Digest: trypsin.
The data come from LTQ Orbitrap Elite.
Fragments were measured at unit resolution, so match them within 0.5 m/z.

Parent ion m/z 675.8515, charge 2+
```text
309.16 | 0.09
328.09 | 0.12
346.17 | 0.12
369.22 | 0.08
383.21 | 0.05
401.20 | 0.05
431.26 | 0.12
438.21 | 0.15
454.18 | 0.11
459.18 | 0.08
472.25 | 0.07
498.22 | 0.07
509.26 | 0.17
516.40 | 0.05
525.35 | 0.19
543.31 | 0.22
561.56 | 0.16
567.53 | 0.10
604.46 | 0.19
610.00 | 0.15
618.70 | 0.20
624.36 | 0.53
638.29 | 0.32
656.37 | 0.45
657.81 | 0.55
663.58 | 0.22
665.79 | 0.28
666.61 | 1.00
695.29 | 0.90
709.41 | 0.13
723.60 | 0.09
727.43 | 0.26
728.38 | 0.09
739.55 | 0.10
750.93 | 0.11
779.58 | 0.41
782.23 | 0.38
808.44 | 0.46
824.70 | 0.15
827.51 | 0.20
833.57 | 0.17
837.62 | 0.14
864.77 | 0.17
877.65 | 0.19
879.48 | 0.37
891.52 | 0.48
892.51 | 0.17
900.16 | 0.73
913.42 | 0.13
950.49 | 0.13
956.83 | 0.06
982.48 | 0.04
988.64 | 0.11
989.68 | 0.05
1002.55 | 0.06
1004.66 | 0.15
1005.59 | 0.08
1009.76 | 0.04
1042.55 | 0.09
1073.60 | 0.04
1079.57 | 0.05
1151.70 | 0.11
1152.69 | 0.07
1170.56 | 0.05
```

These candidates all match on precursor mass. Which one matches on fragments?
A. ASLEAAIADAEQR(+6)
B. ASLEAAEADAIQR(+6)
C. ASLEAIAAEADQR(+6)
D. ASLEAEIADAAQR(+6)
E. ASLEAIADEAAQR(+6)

Answer A: ASLEAAIADAEQR(+6).

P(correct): 0.99
Labelled peaks:
- 309.16: y2+
- 383.21: b4-H2O+
- 401.20: b4+
- 438.21: y3+
- 454.18: b5-H2O+
- 472.25: b5+
- 509.26: y4+
- 525.35: b6-H2O+
- 543.31: b6+
- 624.36: y5+
- 638.29: b7-H2O+
- 656.37: b7+
- 666.61: precursor-H2O++
- 695.29: y6+
- 709.41: b8-H2O+
- 727.43: b8+
- 728.38: b8+ iso1
- 808.44: y7+
- 879.48: y8+
- 913.42: b10+
- 950.49: y9+
- 1042.55: b11+
- 1079.57: y10+
- 1170.56: b12+